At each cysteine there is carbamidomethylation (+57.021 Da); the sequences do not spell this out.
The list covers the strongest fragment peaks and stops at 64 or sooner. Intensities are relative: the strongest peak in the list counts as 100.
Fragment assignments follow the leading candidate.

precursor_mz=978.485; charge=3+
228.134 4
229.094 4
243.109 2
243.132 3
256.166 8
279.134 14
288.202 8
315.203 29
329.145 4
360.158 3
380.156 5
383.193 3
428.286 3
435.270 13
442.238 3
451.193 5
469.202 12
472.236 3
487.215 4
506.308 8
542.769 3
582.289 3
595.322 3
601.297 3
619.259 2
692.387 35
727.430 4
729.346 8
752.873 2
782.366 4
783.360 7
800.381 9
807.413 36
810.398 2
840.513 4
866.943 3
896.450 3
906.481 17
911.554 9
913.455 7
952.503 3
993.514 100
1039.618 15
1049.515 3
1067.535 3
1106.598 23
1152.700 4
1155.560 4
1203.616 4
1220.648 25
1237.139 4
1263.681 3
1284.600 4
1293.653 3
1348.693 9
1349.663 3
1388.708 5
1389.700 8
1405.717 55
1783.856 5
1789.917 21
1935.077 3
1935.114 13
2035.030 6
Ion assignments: 228.134: int(LN); 243.109: int(QN); 243.132: int(LE); 288.202: y2; 329.145: b3; 435.270: y3; 469.202: b5-18; 487.215: b5; 506.308: y4; 582.289: b6-18; 692.387: y5; 729.346: b7; 782.366: b8-18; 783.360: b8-17; 800.381: b8; 807.413: y6; 906.481: y7; 913.455: b9; 993.514: y8; 1067.535: y19^2+; 1106.598: y9; 1155.560: b12; 1203.616: y10-17; 1220.648: y10; 1284.600: b13; 1348.693: y11; 1388.708: y12-17; 1389.700: y12-17 13C; 1405.717: y12
What it could be: {"EAQSALEALNGAEMLGQNISVDWAFIR": 0.99}
Chemical formula: C128H201N35O42S | Calculated monoisotopic mass: 2932.4389 Da | Backbone bonds with an ion: 18 of 26 | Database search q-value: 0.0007 | Order taken from the database: E1-Q3, S4-A5, L6-E7, N10-A12, M14-L15, I26-R27

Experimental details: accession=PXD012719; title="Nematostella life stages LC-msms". The biological material was derived from Nematostella vectensis. The digestion used trypsin. Spectrometer: Q Exactive. Fragment peaks have been charge-reduced to 1+ wherever their charge could be determined.